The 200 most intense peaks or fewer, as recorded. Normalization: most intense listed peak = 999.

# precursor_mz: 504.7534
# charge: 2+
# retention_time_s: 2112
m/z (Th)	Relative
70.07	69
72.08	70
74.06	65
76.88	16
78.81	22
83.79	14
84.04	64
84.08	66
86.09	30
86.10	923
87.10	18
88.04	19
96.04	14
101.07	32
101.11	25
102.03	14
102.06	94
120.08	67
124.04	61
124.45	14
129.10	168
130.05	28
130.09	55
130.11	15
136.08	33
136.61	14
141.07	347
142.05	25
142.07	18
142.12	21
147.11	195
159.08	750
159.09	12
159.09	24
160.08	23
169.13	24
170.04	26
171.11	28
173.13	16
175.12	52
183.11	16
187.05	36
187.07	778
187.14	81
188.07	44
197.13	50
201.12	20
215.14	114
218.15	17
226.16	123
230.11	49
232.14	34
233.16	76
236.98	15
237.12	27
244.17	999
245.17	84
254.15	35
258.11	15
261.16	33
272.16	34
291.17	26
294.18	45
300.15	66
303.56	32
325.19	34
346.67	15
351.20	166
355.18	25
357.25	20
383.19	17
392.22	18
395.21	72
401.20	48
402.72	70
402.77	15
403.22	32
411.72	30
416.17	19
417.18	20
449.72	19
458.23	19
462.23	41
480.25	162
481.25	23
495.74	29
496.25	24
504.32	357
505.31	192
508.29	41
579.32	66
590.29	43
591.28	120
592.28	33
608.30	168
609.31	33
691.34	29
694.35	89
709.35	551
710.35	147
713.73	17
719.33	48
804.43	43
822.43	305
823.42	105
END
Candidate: GELTQEGFK - 99%
Mods: none
Chemical formula: C44H69N11O16
Error: -0.1 ppm
Intensity explained: 62%
Taxon: Bos taurus
Measured neutral mass: 1007.492 Da
Residues whose order the peaks leave open: G1-E2
Peak labels:
ion	m/z
immonium T	74.06
immonium E-H2O	84.04
immonium K-NH3	84.08
immonium L/I	86.10
immonium L/I isotope	87.10
immonium Q	101.07
immonium K	101.11
immonium E	102.06
immonium F	120.08
y1-H2O	129.10
y1-NH3	130.09
y1-H2O isotope	130.11
y1	147.11
a2	159.08
a2 isotope	160.08
b2	187.07
internal LT-CO	187.14
b2 isotope	188.07
internal LT-H2O	197.13
internal LT	215.14
internal TQ	230.11
internal QE	258.11
a3	272.16
y2	294.18
b3	300.15
y6-NH3++	346.67
y3	351.20
y6++	355.18
b4-H2O	383.19
b4	401.20
y7-H2O++	402.72
y7-H2O++ isotope	403.22
y7++	411.72
y4-H2O	462.23
y4	480.25
y4 isotope	481.25
precursor-H2O++	495.74
precursor-H2O++ isotope	496.25
y5-H2O	590.29
y5-NH3	591.28
y5-NH3 isotope	592.28
y5	608.30
y5 isotope	609.31
y6-H2O	691.34
y6	709.35
y6 isotope	710.35
y7-H2O	804.43
y7	822.43
Likely also present: DAEDAIYGR, charge 2, m/z 505.23; its peaks: y1 175.12, y2 232.14, y3 395.21, y4 508.29, y5 579.32, y6 694.35

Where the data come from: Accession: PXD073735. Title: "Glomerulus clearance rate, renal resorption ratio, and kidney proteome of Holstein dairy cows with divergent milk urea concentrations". Origin (species): Bos taurus. Sample conditions: strain: German Holstein; material: kidney cortex and medulla; medium: total mixed ration, 15% crude protein. Peptides were produced with trypsin as the protease. Data were collected on Q Exactive HF.